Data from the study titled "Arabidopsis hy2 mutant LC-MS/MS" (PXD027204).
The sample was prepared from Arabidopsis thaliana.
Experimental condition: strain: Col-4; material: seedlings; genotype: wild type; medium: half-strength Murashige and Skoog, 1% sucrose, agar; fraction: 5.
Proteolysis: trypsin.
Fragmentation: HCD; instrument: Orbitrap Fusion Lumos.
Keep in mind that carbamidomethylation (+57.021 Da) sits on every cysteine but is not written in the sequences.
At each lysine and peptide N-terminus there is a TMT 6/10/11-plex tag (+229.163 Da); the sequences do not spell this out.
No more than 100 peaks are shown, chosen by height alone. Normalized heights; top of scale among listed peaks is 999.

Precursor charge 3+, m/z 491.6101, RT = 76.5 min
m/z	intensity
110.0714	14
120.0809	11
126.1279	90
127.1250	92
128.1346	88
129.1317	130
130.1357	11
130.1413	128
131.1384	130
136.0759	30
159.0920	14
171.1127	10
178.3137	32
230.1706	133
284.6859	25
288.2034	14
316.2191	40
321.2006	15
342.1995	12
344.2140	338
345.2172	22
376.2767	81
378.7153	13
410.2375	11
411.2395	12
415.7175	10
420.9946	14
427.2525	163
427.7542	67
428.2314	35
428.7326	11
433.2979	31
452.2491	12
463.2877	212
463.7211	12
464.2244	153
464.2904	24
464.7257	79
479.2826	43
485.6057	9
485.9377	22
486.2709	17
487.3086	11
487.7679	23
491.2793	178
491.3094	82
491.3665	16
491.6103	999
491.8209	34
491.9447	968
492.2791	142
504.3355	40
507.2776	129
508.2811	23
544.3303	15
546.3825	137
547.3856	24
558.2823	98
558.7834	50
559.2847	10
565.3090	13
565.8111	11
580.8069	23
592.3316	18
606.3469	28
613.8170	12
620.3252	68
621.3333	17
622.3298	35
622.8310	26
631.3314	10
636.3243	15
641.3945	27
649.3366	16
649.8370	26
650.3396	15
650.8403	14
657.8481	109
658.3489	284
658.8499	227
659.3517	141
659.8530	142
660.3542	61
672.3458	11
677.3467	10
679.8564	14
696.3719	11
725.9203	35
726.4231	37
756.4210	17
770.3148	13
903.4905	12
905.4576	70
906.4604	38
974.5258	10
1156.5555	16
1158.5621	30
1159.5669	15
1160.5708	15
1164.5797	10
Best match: NFEGLDLGK and a sodium ion in place of a proton (+21.982 Da), position not fixed by the fragments (fairly high, 90%)
Neutral mass: 1471.808 Da
Fragment assignments: 120.0809 imm F, 126.1279 reporter, 127.1250 reporter, 128.1346 reporter, 129.1317 reporter, 130.1357 reporter, 130.1413 reporter, 131.1384 reporter, 230.1706 intact tag, 316.2191 a1, 342.1995 y4^2, 344.2140 b1, 345.2172 b1 isotope, 376.2767 y1, 427.2525 y6^2, 427.7542 y6^2 isotope, 433.2979 y2, 463.2877 a2, 464.2904 a2 isotope, 485.6057 precursor-18^3, 485.9377 precursor-17^3, 486.2709 precursor-17^3 isotope, 491.6103 precursor^3, 491.9447 precursor^3 isotope, 492.2791 precursor^3 2nd isotope, 546.3825 y3, 547.3856 y3 isotope, 565.3090 y8^2, 565.8111 y8^2 isotope, 592.3316 a3, 620.3252 b3, 621.3333 b3 isotope, 677.3467 b4